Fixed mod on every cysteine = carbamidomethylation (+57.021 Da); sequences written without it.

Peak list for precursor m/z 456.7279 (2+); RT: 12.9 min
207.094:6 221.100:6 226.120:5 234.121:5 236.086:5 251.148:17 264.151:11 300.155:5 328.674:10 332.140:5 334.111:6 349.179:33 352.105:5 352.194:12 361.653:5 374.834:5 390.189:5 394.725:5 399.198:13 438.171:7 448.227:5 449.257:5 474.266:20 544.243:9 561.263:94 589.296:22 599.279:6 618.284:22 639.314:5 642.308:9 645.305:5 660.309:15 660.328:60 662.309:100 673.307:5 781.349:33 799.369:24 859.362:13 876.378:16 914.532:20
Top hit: IHTPDSSR (high)
PTMs: none
Molecular formula: C37H61N13O14
Calculated monoisotopic mass: 911.4461 Da
Share of listed intensity explained: 50%
Taxon: Caulobacter vibrioides
Stretches of unproven order: S6-R8
Fragment matches:
207.094 6 ?
221.100 6 ?
226.120 5 ?
234.121 5 ?
236.086 5 ?
251.148 17 b2
264.151 11 ?
300.155 5 ?
328.674 10 ?
332.140 5 ?
334.111 6 ?
349.179 33 y3
352.105 5 ?
352.194 12 b3
361.653 5 ?
374.834 5 ?
390.189 5 ?
394.725 5 ?
399.198 13 ?
438.171 7 ?
448.227 5 ?
449.257 5 b4
474.266 20 ?
544.243 9 y5-NH3
561.263 94 y5
589.296 22 ?
599.279 6 ?
618.284 22 ?
639.314 5 ?
642.308 9 ?
645.305 5 ?
660.309 15 ?
660.328 60 ?
662.309 100 y6
673.307 5 ?
781.349 33 y7-H2O
799.369 24 y7
859.362 13 ?
876.378 16 ?
914.532 20 ?

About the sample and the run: Species: Caulobacter vibrioides NA1000. The sample: strain: NA1000; medium: PYE. Digestion enzyme: trypsin. The instrument in this experiment was timsTOF Pro.